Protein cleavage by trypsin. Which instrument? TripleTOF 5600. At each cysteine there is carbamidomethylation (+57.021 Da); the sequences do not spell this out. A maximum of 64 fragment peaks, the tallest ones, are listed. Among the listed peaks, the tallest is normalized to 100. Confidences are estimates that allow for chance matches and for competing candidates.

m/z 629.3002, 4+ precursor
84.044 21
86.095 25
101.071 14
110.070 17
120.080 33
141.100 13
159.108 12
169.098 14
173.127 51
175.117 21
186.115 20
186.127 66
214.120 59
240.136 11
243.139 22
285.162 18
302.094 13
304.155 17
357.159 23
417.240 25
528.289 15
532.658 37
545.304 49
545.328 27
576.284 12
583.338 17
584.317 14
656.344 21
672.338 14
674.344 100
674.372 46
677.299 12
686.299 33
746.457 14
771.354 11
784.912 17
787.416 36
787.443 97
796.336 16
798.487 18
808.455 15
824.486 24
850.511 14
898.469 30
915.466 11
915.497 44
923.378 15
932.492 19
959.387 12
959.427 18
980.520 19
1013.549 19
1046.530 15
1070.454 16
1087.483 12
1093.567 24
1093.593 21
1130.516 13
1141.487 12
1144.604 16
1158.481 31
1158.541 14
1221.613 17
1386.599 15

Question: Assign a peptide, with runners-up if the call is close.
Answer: NVAQYNANHPDFPMQIEQLER
Confidence: 99%
Close rivals: n/a

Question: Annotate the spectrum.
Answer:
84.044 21 E-18 immonium
86.095 25 L/I immonium
101.071 14 Q immonium
110.070 17 H immonium
120.080 33 F immonium
141.100 13 n/a
159.108 12 n/a
169.098 14 n/a
173.127 51 n/a
175.117 21 y1
186.115 20 n/a
186.127 66 a2
214.120 59 b2
240.136 11 n/a
243.139 22 n/a
285.162 18 n/a
302.094 13 n/a
304.155 17 y2
357.159 23 int. PMQ
417.240 25 y3
528.289 15 n/a
532.658 37 n/a
545.304 49 y4
545.328 27 n/a
576.284 12 b5
583.338 17 n/a
584.317 14 n/a
656.344 21 y5-18
672.338 14 n/a
674.344 100 y5
674.372 46 n/a
677.299 12 b12-18(2+)
686.299 33 b12(2+)
746.457 14 n/a
771.354 11 n/a
784.912 17 n/a
787.416 36 n/a
787.443 97 y6
796.336 16 n/a
798.487 18 n/a
808.455 15 n/a
824.486 24 n/a
850.511 14 n/a
898.469 30 y7-17
915.466 11 n/a
915.497 44 y7
923.378 15 n/a
932.492 19 n/a
959.387 12 n/a
959.427 18 n/a
980.520 19 n/a
1013.549 19 n/a
1046.530 15 y8
1070.454 16 n/a
1087.483 12 n/a
1093.567 24 n/a
1093.593 21 n/a
1130.516 13 n/a
1141.487 12 n/a
1144.604 16 n/a
1158.481 31 n/a
1158.541 14 n/a
1221.613 17 n/a
1386.599 15 n/a

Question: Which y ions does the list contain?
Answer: y1, y2, y3, y4, y5, y6, y7 and y8.

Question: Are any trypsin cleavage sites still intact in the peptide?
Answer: There are none.